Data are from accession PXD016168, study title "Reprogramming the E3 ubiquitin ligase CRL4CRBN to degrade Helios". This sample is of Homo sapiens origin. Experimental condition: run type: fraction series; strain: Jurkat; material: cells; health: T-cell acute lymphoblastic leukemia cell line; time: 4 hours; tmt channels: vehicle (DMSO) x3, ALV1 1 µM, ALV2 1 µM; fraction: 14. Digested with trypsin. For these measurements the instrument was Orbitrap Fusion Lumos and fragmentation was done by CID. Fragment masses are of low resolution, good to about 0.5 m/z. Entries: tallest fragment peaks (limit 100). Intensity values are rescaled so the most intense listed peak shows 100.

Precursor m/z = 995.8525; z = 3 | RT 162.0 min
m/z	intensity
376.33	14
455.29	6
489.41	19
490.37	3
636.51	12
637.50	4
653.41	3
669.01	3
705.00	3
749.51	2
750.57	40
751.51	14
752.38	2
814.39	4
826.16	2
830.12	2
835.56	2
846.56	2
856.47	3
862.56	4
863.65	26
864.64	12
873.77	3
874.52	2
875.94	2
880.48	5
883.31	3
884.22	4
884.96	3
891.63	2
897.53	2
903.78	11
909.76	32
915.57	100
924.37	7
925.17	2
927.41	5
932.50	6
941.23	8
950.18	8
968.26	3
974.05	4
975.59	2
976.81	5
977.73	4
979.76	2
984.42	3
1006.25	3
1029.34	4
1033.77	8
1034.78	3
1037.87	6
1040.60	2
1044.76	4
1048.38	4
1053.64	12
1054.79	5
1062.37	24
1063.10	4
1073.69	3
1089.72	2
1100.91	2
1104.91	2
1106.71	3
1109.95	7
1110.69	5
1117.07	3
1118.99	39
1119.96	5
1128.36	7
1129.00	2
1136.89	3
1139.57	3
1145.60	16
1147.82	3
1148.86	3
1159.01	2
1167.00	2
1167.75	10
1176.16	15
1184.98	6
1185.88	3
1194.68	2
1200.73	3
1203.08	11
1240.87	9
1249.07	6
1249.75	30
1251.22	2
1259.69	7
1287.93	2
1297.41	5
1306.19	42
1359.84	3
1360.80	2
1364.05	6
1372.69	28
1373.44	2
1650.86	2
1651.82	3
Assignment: IEPELDGSAQVTSHDASTNGLINFIK[TMT6plex]
Probability correct: 0.99
Other possibilities: n/a
Modifications: a TMT 6/10/11-plex tag on K26 | Elemental formula: C127[13C]4H210N33[15N]O45 | Calculated monoisotopic mass: 2984.5294 Da | Mass error: +2.1 ppm | Bonds covered: 14 of 25 | Source protein: Glucose-6-phosphate isomerase (GPI, P06744) | Position in protein: 525-550 | Protein's organism: Homo sapiens
What each peak is: 750.57: y4+, 1118.99: b22++, 1372.69: y24++, 863.65: y5+, 1062.37: b21++, 489.41: y2+, 1145.60: y20++, 376.33: y1+, 751.51: y4+ isotope, 636.51: y3+, 864.64: y5+ isotope, 1203.08: y21++, 1240.87: b24-NH3++ or b12+, 1033.77: y7+, 976.81: y6+, 637.50: y3+ isotope, 977.73: y6+ isotope, 1147.82: y8+, 1034.78: y7+ isotope, 490.37: y2+ isotope, 1139.57: b11+, 1651.82: b16+ isotope, 1148.86: y8+ isotope, 1650.86: b16+, 846.56: y5-NH3+, 826.16: b16++, 1040.60: b10+